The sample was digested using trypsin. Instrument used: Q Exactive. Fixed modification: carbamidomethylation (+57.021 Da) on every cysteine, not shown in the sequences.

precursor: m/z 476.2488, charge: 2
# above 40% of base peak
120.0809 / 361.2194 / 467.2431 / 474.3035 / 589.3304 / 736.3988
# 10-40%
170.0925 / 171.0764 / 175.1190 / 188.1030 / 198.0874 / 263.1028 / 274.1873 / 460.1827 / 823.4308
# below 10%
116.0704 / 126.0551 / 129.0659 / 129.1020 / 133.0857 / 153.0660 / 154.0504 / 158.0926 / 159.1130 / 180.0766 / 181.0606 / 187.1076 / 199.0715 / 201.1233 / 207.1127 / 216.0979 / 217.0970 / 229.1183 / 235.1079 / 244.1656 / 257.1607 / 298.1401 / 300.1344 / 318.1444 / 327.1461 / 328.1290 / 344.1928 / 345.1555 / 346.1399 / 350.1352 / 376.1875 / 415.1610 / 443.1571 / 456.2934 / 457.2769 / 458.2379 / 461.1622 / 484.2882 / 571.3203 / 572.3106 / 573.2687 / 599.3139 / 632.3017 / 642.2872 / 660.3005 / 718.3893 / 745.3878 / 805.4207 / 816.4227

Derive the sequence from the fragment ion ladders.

The precursor is at m/z 476.2488, its charge is 2+, and its neutral mass is 950.483 Da.

y series, read from the C-terminus, beginning at water plus a proton (19.018):
y1 175.1190: +156.1012 = R
y2 274.1873: +99.0683 = V
y3 361.2194: +87.0321 = S
y4 474.3035: +113.0841 = L/I
y5 589.3304: +115.0269 = D
y6 736.3988: +147.0684 = F
y7 823.4308: +87.0320 = S
Step from the final y ion to the whole peptide (MH+): 128.06 = Q

QSFDLSVR matches; calculated mass 950.482 Da. The mass differences alone cannot distinguish L from I.

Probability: 99%
Fragment assignments: 120.0809 imm. F | 158.0926 y1-NH3 | 159.1130 int(SV-CO) | 175.1190 y1 | 187.1076 int(SV) | 188.1030 a2 | 198.0874 b2-H2O | 199.0715 b2-NH3 | 201.1233 int(LS) | 207.1127 int(SF-CO) | 216.0979 b2 | 217.0970 int(SF-H2O) | 229.1183 int(DL) | 235.1079 int(SF) | 257.1607 y2-NH3 | 263.1028 int(FD) | 274.1873 y2 | 344.1928 y3-NH3 | 345.1555 b3-H2O | 346.1399 b3-NH3 | 350.1352 int(SFD) | 361.2194 y3 | 376.1875 int(FDL) | 456.2934 y4-H2O | 457.2769 y4-NH3 | 460.1827 b4-H2O | 461.1622 b4-NH3 | 467.2431 precursor-H2O^2 | 474.3035 y4 | 571.3203 y5-H2O | 573.2687 b5-H2O | 589.3304 y5 | 660.3005 b6-H2O | 718.3893 y6-H2O | 736.3988 y6 | 805.4207 y7-H2O | 823.4308 y7